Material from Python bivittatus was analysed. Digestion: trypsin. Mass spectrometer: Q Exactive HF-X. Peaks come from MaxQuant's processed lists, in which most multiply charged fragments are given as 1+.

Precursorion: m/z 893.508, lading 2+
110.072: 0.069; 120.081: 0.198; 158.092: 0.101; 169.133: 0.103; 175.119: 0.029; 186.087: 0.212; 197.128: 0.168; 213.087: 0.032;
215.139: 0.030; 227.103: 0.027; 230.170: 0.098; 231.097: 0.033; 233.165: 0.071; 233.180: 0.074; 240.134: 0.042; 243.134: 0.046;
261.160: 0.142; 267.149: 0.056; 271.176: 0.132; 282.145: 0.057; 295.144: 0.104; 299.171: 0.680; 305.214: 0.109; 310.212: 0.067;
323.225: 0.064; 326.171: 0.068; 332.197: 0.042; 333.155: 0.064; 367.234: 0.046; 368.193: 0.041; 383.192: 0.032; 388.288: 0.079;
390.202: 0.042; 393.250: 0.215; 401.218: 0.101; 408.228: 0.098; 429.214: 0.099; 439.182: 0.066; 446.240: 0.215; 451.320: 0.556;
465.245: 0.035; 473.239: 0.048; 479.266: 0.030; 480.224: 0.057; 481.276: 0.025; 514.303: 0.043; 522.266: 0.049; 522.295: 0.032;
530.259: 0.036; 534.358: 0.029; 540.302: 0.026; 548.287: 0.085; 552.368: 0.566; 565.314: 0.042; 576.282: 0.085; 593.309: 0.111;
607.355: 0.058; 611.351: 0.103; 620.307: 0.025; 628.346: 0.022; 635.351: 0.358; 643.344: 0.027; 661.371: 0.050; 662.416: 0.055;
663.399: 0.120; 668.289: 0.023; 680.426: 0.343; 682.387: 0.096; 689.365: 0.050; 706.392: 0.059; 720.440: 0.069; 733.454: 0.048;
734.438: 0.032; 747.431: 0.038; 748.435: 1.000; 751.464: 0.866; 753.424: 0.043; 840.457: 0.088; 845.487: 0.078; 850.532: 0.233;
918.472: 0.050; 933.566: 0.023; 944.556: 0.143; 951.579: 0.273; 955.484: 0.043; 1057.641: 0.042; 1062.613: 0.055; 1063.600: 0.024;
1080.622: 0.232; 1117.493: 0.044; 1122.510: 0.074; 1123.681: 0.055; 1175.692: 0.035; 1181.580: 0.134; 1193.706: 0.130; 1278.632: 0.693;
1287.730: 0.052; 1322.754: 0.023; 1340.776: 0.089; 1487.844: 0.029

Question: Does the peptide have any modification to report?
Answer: Yes, a TMTpro tag on K13.

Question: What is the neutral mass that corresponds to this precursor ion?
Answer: 1785.001 Da; that is (m/z − 1.00728) times 2.

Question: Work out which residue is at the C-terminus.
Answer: K, lysine.

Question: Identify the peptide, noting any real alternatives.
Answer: {"NALFFLETVAQTK[+304.2071]": 0.99}

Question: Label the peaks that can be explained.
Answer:
751.464: y4
299.171: b3
552.368: y2
451.320: y1
680.426: y3
951.579: y6
850.532: y5
1080.622: y7
446.240: b4
186.087: b2
120.081: imm F
261.160: internal-LF
271.176: a3
1193.706: y8
663.399: y3-NH3
593.309: b5
305.214: whole tag
295.144: internal-FF
158.092: a2
429.214: b4-NH3
408.228: internal-LFF
1340.776: y9
576.282: b5-NH3
233.165: internal-LF-CO
706.392: b6
282.145: b3-NH3
267.149: internal-FF-CO
1062.613: y7-H2O
662.416: y3-H2O
689.365: b6-NH3
918.472: b8-H2O
733.454: y4-H2O
243.134: internal-LE
565.314: a5
390.202: internal-FLE
332.197: internal-ALF
1175.692: y8-H2O
231.097: internal-ET
213.087: internal-ET-H2O
734.438: y4-NH3
479.266: internal-ALFF
215.139: internal-LE-CO
534.358: y2-H2O
1487.844: y10
1063.600: y7-NH3
1322.754: y9-H2O
933.566: y6-H2O

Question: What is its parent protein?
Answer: Alpha-2-macroglobulin-like (LOC103050261, A0A9F5JDR1), residues 883 to 895.

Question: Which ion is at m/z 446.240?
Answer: What appears at m/z 446.240 is b4, namely the first 4 residues (NALF), charge 1+.